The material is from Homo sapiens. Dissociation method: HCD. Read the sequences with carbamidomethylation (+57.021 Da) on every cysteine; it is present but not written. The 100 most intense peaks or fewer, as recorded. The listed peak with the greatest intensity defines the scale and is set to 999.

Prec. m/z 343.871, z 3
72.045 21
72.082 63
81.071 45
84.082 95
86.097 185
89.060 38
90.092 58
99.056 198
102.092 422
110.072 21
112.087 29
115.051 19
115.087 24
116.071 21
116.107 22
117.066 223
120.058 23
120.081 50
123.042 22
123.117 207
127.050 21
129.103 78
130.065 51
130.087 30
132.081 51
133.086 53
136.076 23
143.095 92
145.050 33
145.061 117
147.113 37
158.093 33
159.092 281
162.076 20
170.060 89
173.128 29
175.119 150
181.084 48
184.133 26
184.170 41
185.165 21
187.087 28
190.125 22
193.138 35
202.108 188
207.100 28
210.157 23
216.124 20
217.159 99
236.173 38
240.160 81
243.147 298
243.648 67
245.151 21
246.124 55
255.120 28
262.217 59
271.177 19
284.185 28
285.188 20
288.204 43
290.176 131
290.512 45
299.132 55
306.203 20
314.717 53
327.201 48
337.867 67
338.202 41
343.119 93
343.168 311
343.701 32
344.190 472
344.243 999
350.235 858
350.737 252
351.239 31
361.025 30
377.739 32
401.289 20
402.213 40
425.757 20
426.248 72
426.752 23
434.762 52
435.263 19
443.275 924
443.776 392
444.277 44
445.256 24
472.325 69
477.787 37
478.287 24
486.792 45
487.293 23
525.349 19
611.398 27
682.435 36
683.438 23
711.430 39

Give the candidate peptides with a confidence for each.
GSWARALLR
Assignment confidence: 99%

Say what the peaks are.
175.119: y1
288.204: y2
401.289: y3
472.325: y4
314.717: y5(2+)
350.235: y6(2+)
443.275: y7(2+)
486.792: y8(2+)
145.061: b2
158.093: y1-NH3
271.177: y2-NH3
611.398: y5-NH3
306.203: y5-NH3(2+)
682.435: y6-NH3
434.762: y7-NH3(2+)
477.787: y8-H2O(2+)
127.050: b2-H2O
117.066: a2
337.867: p-H2O(3+)
86.097: imm(L/I)
112.087: imm(R-NH3)
159.092: imm(W)
338.202: p-H2O(3+) isotope
350.737: y6(2+) isotope
351.239: y6(2+) 2nd isotope
435.263: y7-NH3(2+) isotope
443.776: y7(2+) isotope
444.277: y7(2+) 2nd isotope
478.287: y8-H2O(2+) isotope
487.293: y8(2+) isotope
683.438: y6-NH3 isotope

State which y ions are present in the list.
y1, y2, y3, y4, y5, y6, y7 and y8.

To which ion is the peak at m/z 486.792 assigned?
Ion: y8(2+). m/z: 486.792. Corresponds to the last 8 residues (SWARALLR), charge 2+.

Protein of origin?
Mitochondrial import inner membrane translocase subunit Tim29 (TIMM29, Q9BSF4), residues 32 to 40.

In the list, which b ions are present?
b2.